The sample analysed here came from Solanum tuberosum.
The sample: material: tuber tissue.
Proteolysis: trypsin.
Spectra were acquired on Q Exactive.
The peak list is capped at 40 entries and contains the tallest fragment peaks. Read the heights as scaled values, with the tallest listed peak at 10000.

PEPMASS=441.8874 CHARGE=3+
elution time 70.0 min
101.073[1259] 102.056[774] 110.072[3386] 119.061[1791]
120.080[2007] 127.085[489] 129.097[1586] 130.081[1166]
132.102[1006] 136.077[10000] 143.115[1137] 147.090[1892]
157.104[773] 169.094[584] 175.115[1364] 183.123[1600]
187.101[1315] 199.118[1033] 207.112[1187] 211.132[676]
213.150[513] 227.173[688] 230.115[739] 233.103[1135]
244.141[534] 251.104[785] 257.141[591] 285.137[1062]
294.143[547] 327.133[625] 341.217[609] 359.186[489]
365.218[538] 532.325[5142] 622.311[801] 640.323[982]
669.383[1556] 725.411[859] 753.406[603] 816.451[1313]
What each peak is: 532.33 y4, 669.38 y5, 816.45 y6, 251.10 a2, 230.12 internal-TQ, 257.14 internal-FH-CO, 285.14 internal-FH, 110.07 H immonium, 120.08 F immonium, 136.08 Y immonium
Putative peptide: YDTQFHPLFR (fairly high)
PTMs: none
Elemental formula: C63H86N16O16
Precursor mass error: -0.3 ppm
Share of listed intensity explained: 48%
Backbone bonds with an ion: 3 of 9
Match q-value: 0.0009
Measured neutral mass: 1322.640 Da